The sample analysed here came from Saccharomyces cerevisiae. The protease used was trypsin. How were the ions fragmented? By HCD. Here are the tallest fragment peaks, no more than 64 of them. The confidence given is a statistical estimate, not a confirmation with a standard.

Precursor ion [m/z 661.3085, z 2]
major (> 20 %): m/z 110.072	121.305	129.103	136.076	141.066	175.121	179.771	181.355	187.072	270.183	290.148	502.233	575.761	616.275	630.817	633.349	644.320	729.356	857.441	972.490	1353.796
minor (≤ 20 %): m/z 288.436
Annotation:
mz,ion
175.121,y1 +R
290.148,y2 +D
502.233,y4 +PD
616.275,y5 +N
729.356,y6 +I
857.441,y7 +K
972.490,y8 +D
187.072,b2 +AD
136.076,immonium Y
Rank 1: ADYDKINPDDR
Confidence: 0.99
Chemical formula: C55H84N16O22
Calculated mass: 1320.5946 Da
Precursor error: +5.9 ppm
Matched intensity: 53%
Backbone bonds with an ion: 8 of 10
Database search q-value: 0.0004
Protein match: Aconitate hydratase, mitochondrial (ACO1, P19414)
Position in protein: 710-720
Measured neutral mass: 1320.602 Da
Peptide ends: one end was not made by the enzyme
Residues the ladder does not order: A1-D2, P8-D9